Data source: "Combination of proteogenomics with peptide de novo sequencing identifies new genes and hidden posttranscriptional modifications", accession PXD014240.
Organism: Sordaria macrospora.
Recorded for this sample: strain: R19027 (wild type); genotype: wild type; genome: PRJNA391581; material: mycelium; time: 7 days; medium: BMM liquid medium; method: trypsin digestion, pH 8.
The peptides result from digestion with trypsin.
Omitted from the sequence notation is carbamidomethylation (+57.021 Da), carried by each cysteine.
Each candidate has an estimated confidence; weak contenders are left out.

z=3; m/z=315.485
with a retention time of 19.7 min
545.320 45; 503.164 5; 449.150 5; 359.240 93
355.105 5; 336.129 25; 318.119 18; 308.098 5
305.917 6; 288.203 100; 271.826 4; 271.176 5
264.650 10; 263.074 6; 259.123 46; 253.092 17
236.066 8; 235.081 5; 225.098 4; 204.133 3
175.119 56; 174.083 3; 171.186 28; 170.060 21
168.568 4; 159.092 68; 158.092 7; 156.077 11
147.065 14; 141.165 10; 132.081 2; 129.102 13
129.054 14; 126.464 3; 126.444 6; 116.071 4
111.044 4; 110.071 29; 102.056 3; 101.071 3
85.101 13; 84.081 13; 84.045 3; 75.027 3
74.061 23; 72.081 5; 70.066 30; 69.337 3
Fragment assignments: y(1) +R (175.12), y(2) +L (288.20), y(3) +A (359.24), y(4) +W (545.32), b(2) +M(ox)D (263.07), y(1)-NH3 (158.09), y(2)-NH3 (271.18), y(4)-NH3²⁺ (264.65), b(3)-CH4SO (336.13), internal DH-CO (225.10), internal DH (253.09), immonium H (110.07), immonium W (159.09)
Best match: M(ox)DHWALR (confidence 99%)
Molecular formula: C41H61N13O11S
Monoisotopic mass: 943.4334 Da
Matched intensity: 57%
Species: Sordaria macrospora